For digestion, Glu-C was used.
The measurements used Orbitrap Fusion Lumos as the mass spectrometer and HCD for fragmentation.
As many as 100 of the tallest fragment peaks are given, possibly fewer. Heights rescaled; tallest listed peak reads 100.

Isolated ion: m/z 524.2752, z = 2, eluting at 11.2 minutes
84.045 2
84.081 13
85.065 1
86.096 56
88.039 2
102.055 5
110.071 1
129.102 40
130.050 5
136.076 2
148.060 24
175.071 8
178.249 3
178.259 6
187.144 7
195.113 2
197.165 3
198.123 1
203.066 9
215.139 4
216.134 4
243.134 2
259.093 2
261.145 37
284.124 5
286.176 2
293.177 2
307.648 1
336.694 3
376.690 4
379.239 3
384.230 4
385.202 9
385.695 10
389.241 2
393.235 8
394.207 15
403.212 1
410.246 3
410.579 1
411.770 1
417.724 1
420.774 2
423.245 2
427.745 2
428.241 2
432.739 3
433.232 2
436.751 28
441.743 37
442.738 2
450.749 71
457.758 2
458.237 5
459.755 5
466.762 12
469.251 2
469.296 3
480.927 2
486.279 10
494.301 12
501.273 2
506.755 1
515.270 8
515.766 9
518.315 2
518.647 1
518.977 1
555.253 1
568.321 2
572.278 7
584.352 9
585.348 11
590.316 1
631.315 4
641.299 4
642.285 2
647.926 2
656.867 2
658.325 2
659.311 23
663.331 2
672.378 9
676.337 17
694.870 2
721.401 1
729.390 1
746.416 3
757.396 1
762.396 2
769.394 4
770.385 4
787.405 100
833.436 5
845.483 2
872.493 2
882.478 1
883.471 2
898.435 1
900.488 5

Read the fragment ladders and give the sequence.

The neutral mass calculated from the precursor m/z 524.2752 and charge 2+ is 1046.536 Da.

Stepping through the y ions from the C-terminus, beginning from water plus a proton (19.018):
y1 148.060: +129.042 = E
y2 261.145: +113.085 = L/I
y3 389.241: +128.096 = K
y5 590.316: +201.075 = a gap that fits N + S (order open)
y6 746.416: +156.100 = R
y7 845.483: +99.067 = V
Taking the last y ion from MH+ leaves 202.06 = a gap that fits A + M, or D + S (order open)

Take a proton (1.007) as the start and read the b series from the N-terminus:
b2 203.066: +202.059 = a gap that fits A + M, or D + S (order open)
b4 458.237: +255.171 = a gap that fits R + V (order open)
b5 572.278: +114.041 = N
b6 659.311: +87.033 = S
b7 787.405: +128.094 = K
b8 900.488: +113.083 = L/I
MH+ minus water minus the last b ion: 129.04 = E

Reading, N- to C-terminus: {202.059}VRNSKLE (unresolved stretches are given as masses). Any L could be I.

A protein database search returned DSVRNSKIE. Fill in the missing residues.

202.059 Da is DS, whose residues add up to 202.059.
Total: 1046.536 Da calculated, 1046.536 Da from the precursor.

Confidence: confident, 99%
Assigned peaks: 84.045: immonium E-H2O, 84.081: immonium K-NH3, 86.096: immonium L/I, 88.039: a1, 102.055: immonium E, 130.050: y1-H2O, 148.060: y1, 175.071: a2, 198.123: int SK-H2O, 203.066: b2, 216.134: int SK, 243.134: y2-H2O, 261.145: y2, 284.124: b3-H2O, 385.202: b7-H2O 2+, 385.695: b7-NH3 2+, 389.241: y3, 394.207: b7 2+, 423.245: y7 2+, 441.743: b8-H2O 2+, 450.749: b8 2+, 457.758: y8-H2O 2+, 458.237: b4, 466.762: y8 2+, 486.279: int RNSK, 515.270: prec-H2O 2+, 515.766: prec-NH3 2+, 555.253: b5-NH3, 572.278: b5, 590.316: y5, 631.315: a6, 641.299: b6-H2O, 642.285: b6-NH3, 659.311: b6, 729.390: y6-NH3, 746.416: y6, 769.394: b7-H2O, 770.385: b7-NH3, 787.405: b7, 845.483: y7, 872.493: a8, 882.478: b8-H2O, 883.471: b8-NH3, 900.488: b8